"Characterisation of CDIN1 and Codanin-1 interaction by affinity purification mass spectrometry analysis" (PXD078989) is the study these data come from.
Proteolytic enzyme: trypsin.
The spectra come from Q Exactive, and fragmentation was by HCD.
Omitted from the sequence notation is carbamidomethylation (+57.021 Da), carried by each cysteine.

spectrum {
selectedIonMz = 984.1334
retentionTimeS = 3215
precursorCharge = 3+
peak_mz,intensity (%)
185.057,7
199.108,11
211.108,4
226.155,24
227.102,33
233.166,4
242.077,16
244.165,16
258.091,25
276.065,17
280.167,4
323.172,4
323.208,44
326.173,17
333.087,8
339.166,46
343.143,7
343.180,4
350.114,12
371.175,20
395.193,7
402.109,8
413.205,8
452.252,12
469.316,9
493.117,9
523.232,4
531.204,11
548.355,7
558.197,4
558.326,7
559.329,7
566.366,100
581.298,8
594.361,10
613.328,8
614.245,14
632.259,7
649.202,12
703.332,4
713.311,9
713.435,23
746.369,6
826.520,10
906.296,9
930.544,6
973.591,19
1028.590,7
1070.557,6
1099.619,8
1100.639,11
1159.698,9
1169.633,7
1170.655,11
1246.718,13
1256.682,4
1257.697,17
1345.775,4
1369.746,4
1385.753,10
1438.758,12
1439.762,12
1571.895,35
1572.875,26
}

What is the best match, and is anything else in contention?
- DCGCK(+27.99)PCICTVPEVSSVFIFPPKPK | highly likely, 90%

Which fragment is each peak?
566.366: y5 | 323.208: internal PPK | 1571.895: y14 | 226.155: y2-H2O | 713.435: y6 | 371.175: internal PCI | 973.591: y8 | 326.173: internal VPE | 276.065: b2 | 244.165: y2 | 1246.718: y11 | 649.202: b5 | 531.204: internal PCIC | 826.520: y7 | 469.316: y4 | 906.296: b7 | 493.117: b4 | 1159.698: y10 | 333.087: b3 | 413.205: internal PEVS | 632.259: internal PCICT | 1345.775: y12

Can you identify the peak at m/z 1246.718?
The m/z 1246.718 peak is y11, meaning the last 11 residues (SSVFIFPPKPK), charge 1+.

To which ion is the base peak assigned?
m/z 566.366 is labelled y5, which refers to the last 5 residues (PPKPK), charge 1+.

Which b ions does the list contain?
b2, b3, b4, b5 and b7.

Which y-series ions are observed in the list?
y2, y4, y5, y6, y7, y8, y10, y11, y12 and y14.